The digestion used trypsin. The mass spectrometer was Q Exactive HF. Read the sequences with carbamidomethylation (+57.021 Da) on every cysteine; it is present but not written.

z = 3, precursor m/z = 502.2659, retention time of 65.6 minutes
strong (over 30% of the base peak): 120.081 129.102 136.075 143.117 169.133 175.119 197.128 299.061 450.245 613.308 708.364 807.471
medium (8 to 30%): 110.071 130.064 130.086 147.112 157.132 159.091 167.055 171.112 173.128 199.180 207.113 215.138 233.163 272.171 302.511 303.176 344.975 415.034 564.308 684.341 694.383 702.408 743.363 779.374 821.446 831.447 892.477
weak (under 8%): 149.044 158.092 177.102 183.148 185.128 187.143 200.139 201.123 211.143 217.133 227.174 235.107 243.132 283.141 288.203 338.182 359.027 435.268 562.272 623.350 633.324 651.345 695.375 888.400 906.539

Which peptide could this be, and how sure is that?
  SLHEALGLAYFGAR (prob. 0.99)

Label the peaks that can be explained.
110.071 -> imm(H) | 120.081 -> imm(F) | 136.075 -> imm(Y) | 143.117 -> LG-CO internal | 157.132 -> AL-CO internal | 158.092 -> y(1)-NH3 | 171.112 -> LG internal | 173.128 -> a(2) | 175.119 -> y(1) | 185.128 -> AL internal | 201.123 -> b(2) | 207.113 -> AY-CO internal | 235.107 -> AY internal | 303.176 -> y(3) | 338.182 -> b(3) | 450.245 -> y(4) | 613.308 -> y(5) | 623.350 -> a(6) | 633.324 -> b(6)-H2O | 651.345 -> b(6) | 684.341 -> y(6) | 708.364 -> b(7) | 821.446 -> b(8) | 892.477 -> b(9)

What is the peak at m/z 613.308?
The peak at m/z 613.308 is y(5): the last 5 residues (YFGAR), charge 1+.

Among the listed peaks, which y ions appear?
y1, y3, y4, y5 and y6.

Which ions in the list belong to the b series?
b2, b3, b6, b7, b8 and b9.

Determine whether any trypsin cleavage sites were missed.
There are none.